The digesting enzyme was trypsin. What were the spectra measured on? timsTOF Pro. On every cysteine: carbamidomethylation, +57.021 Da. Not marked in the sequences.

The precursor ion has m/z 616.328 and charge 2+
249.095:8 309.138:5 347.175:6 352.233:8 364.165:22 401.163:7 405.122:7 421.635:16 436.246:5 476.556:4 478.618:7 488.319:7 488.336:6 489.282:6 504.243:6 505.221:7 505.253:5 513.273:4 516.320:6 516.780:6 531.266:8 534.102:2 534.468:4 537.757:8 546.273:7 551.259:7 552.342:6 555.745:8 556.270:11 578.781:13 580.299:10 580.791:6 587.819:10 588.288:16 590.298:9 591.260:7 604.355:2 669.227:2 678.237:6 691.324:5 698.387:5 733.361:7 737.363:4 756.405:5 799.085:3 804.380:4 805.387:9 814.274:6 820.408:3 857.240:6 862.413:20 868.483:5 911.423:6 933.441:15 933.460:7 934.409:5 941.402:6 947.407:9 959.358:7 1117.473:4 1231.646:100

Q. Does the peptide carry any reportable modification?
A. No.

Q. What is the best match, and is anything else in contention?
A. GLKAEQQIGCK - 0.99

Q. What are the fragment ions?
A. 364.17 (y3+), 733.36 (y6+), 862.41 (y7+), 933.44 (y8+), 531.27 (y9++), 587.82 (y10++), 868.48 (b8+), 588.29 (y5-NH3+), 352.23 (b4-H2O+), 1231.65 (prec+)